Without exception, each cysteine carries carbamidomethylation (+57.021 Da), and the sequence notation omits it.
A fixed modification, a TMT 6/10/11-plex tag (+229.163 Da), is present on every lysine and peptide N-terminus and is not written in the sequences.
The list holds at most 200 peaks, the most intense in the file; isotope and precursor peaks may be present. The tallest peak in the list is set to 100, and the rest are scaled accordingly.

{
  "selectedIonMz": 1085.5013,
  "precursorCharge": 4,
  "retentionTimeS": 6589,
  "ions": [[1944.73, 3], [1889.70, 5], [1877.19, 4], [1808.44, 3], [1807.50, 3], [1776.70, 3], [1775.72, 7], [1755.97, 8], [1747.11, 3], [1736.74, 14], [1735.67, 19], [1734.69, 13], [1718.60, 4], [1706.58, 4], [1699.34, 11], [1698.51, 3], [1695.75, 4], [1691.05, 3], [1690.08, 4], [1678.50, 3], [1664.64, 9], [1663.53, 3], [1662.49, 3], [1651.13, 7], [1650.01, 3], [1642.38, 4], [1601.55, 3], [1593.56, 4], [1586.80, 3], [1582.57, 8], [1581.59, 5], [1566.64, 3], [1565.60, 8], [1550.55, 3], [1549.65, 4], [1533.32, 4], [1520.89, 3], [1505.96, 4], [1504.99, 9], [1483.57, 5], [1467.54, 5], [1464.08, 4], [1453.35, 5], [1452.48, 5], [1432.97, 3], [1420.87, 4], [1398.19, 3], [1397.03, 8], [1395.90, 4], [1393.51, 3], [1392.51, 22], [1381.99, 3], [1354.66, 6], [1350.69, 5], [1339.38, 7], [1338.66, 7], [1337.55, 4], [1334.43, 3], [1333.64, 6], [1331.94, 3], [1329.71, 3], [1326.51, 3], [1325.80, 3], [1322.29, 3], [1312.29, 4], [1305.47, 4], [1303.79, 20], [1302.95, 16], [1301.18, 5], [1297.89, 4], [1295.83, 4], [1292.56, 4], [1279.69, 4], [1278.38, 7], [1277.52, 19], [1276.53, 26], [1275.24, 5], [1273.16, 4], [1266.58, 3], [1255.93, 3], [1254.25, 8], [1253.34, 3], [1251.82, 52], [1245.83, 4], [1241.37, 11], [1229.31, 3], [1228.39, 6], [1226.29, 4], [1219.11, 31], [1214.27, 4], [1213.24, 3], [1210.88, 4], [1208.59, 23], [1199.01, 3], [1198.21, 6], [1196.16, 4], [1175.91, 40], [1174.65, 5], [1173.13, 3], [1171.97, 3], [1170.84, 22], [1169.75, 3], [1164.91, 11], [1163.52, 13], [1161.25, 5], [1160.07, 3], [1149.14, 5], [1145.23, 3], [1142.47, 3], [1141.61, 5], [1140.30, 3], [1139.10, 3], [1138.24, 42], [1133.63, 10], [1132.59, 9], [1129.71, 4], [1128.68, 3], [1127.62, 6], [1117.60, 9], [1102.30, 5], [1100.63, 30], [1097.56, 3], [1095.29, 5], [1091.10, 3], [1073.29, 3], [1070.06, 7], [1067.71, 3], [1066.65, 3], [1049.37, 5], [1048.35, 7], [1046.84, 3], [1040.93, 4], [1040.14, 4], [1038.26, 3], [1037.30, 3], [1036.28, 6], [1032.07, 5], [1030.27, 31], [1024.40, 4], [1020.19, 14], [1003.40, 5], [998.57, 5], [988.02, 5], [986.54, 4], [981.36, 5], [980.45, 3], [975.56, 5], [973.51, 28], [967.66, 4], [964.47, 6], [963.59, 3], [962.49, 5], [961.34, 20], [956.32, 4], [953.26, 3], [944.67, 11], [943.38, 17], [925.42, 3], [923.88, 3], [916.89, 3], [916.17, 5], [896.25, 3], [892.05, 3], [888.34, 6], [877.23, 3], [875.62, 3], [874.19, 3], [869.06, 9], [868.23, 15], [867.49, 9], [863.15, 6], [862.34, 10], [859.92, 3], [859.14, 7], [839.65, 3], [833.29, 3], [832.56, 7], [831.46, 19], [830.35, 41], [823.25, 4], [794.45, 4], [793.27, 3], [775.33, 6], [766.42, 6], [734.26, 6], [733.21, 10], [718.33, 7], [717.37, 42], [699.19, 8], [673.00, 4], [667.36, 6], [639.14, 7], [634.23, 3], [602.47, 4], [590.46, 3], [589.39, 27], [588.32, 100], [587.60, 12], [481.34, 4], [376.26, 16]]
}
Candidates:
- MDTGVEVSDIGSQDAPIILS[+79.9663]DS[+79.9663]EEEEM[+15.9949]IILEPDK (0.98)
PTMs: phosphorylation on S20, phosphorylation on S22 and oxidation on M27
Elemental formula: C172[13C]8H296N38[15N]2O74P2S2
Monoisotopic mass: 4337.9754 Da
Matched intensity: 29%
Bond coverage: 14 of 33
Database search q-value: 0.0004
Source protein: Exosome complex component RRP45 (EXOSC9, Q06265)
Location: 373-406
Protein's organism: Homo sapiens
Measured neutral mass: 4337.976 Da
Residues whose order the peaks leave open: M1-G4, S12-A15, P16-I28, P32-D33
Peaks accounted for: 376.26 y1; 588.32 y3; 589.39 y3 iso1; 634.23 b4; 717.37 y4; 718.33 y4 iso1; 733.21 b5; 734.26 b5 iso1; 830.35 y5; 831.46 y5 iso1; 862.34 b6; 863.15 b6 iso1; 943.38 y6; 961.34 b7; 962.49 b7 iso1; 1048.35 b8; 1049.37 b8 iso1; 1163.52 b9; 1276.53 b10; 1277.52 b10 iso1; 1302.95 y19 2+; 1333.64 b11; 1392.51 a12; 1734.69 b15

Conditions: The sample was sourced from Homo sapiens. The sample: strain: HEK293T; material: cells; extract: phosphopeptide enrichment (Fe-NTA); fraction: 3. Protease for the digest: trypsin. The peptide ions were fragmented by CID; the mass spectrometer was Orbitrap Fusion Lumos. Low-resolution MS/MS; allow 0.5 m/z on fragment masses.